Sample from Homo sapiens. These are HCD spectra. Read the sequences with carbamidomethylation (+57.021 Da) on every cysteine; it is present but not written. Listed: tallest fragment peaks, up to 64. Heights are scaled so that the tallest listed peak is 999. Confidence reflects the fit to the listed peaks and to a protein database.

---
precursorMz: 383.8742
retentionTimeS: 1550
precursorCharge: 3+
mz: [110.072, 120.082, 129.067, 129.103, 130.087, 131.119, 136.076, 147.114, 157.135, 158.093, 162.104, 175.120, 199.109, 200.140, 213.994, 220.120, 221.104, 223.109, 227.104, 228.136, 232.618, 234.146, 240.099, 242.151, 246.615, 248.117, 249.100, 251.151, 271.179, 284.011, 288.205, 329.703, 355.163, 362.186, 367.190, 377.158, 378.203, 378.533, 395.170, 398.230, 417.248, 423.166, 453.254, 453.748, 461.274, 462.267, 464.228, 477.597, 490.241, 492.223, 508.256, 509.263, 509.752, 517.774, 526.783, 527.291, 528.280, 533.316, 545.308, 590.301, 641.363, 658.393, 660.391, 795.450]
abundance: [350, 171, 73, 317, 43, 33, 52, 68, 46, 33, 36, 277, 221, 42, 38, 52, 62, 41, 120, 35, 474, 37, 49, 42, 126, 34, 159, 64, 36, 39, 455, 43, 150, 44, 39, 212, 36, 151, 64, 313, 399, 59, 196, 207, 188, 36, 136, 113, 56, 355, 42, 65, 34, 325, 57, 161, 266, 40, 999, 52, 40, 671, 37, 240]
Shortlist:
* PEQHLQELR (99%)
Molecular formula: C49H80N16O16 | Calculated monoisotopic mass: 1148.5938 Da | Explained intensity: 69% | Backbone bonds with an ion: 8 of 8 | Protein match: tRNA wybutosine-synthesizing protein 2 homolog (TRMT12, Q53H54)
Ions assigned: {"545.308": "y4", "658.393": "y5", "288.205": "y2", "417.248": "y3", "492.223": "b4", "110.072": "immonium H", "517.774": "y8-H2O^2", "398.230": "y6^2", "175.120": "y1", "528.280": "y4-NH3", "795.450": "y6", "199.109": "a2", "377.158": "internal EQH-H2O", "453.748": "y7-NH3^2", "453.254": "y7-H2O^2", "355.163": "b3", "464.228": "a4", "246.615": "b4^2", "227.104": "b2", "251.151": "internal HL", "395.170": "internal EQH", "526.783": "y8^2", "329.703": "y5^2", "242.151": "internal LQ", "508.256": "internal EQHL", "641.363": "y5-NH3", "367.190": "b6^2", "271.179": "y2-NH3", "378.203": "precursor-NH3^3", "158.093": "y1-NH3"}